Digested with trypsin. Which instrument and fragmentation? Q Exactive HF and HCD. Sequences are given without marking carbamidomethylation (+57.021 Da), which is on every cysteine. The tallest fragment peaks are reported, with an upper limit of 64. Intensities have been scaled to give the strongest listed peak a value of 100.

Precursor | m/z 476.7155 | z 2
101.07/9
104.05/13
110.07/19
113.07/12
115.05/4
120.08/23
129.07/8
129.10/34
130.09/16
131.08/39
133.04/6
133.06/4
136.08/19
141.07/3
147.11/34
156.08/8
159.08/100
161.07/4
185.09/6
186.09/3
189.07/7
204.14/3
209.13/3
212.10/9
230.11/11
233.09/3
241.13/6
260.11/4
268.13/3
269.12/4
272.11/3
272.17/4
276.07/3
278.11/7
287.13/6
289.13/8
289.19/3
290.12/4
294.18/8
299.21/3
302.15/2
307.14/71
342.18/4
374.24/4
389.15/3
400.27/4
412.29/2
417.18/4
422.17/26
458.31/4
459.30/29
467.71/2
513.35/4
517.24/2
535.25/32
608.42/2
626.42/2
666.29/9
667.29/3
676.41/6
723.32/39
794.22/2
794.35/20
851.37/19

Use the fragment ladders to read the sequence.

The precursor ion (m/z 476.7155, charge 2+) has a neutral mass of 951.416 Da.

y series, read from the C-terminus, starting from water plus a proton (19.018):
y1 147.11: +128.09 = K
y2 307.14: +160.03 = C(+57.02)
y3 422.17: +115.03 = D
y4 535.25: +113.08 = L/I
y5 666.29: +131.04 = M
y6 723.32: +57.03 = G
y7 794.35: +71.03 = A
y8 851.37: +57.02 = G
From: last y ion; to: whole peptide (MH+); difference: 101.05 = T

b series | from N-terminus | start H+ (1.007):
b2 159.08: +158.07 = a gap that may be A + S, or G + T (this step gives no order)
b3 230.11: +71.03 = A
b4 287.13: +57.02 = G

The sequence assigned to this spectrum is TGAGMLDCK, and its computed mass is 951.415 Da. The ladders do not distinguish L from I.

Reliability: 99%
Peak identities: 101.07 -> int(GA-CO); 104.05 -> imm. M; 129.07 -> int(GA); 129.10 -> y1-H2O; 130.09 -> y1-NH3; 131.08 -> a2; 133.04 -> imm. C(cam); 141.07 -> b2-H2O; 147.11 -> y1; 159.08 -> b2; 161.07 -> int(GM-CO); 186.09 -> int(GAG); 189.07 -> int(GM); 212.10 -> b3-H2O; 230.11 -> b3; 260.11 -> int(AGM); 268.13 -> y4++; 269.12 -> b4-H2O; 276.07 -> int(DC); 287.13 -> b4; 289.13 -> y2-H2O; 290.12 -> y2-NH3; 302.15 -> int(GML); 307.14 -> y2; 389.15 -> int(LDC); 417.18 -> y8-H2O++; 422.17 -> y3; 467.71 -> p-H2O++; 517.24 -> y4-H2O; 535.25 -> y4; 666.29 -> y5; 723.32 -> y6; 794.35 -> y7; 851.37 -> y8